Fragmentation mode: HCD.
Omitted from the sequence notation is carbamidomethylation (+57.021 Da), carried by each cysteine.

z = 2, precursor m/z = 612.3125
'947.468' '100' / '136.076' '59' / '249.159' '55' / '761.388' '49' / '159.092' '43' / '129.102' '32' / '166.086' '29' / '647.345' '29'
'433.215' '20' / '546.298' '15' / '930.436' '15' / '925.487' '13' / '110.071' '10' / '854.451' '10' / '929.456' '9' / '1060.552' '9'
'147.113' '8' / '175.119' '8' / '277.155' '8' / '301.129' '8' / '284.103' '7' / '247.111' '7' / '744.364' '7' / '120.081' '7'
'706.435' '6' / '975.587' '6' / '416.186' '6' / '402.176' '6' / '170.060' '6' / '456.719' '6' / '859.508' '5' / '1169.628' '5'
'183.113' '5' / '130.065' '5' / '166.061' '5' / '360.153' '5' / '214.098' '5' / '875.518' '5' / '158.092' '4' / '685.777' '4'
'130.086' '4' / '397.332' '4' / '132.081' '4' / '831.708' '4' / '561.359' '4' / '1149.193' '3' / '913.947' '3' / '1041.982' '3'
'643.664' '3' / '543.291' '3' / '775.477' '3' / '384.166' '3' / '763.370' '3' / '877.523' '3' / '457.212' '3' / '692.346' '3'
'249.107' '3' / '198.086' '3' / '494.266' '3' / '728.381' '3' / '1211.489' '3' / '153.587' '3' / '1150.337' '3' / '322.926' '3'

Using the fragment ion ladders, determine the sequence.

The 2+ precursor ion, m/z 612.3125, has neutral mass 1222.610 Da.

We read the y series from the C-terminus, starting from water plus a proton (19.018):
y1 175.119: +156.101 = R
y 433.215: +258.096 = a mass that would fit E + E
y 546.298: +113.083 = L/I
y 647.345: +101.047 = T
y 761.388: +114.043 = N
y 947.468: +186.080 = W
y 1060.552: +113.084 = L/I
The whole peptide (MH+) lies 163.07 above the last y ion, matching Y

Together the steps give YLWNTL[258.096]R, with each open stretch written as its mass. L is written for L/I.

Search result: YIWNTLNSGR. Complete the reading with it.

258.096: NSG, 258.096 by calculation
Its calculated mass is 1222.609 Da, and the precursor gives 1222.610.

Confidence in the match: secure, 99%
Fragment annotation: y8 at 947.468 | immonium Y at 136.076 | a2 at 249.159 | y7 at 761.388 | immonium W at 159.092 | y6 at 647.345 | y4 at 433.215 | y5 at 546.298 | y8-NH3 at 930.436 | y8-H2O at 929.456 | y9 at 1060.552 | y1 at 175.119 | b2 at 277.155 | int(WN) at 301.129 | y7-NH3 at 744.364 | y4-NH3 at 416.186 | int(WNT) at 402.176 | y1-NH3 at 158.092 | int(WNT-H2O) at 384.166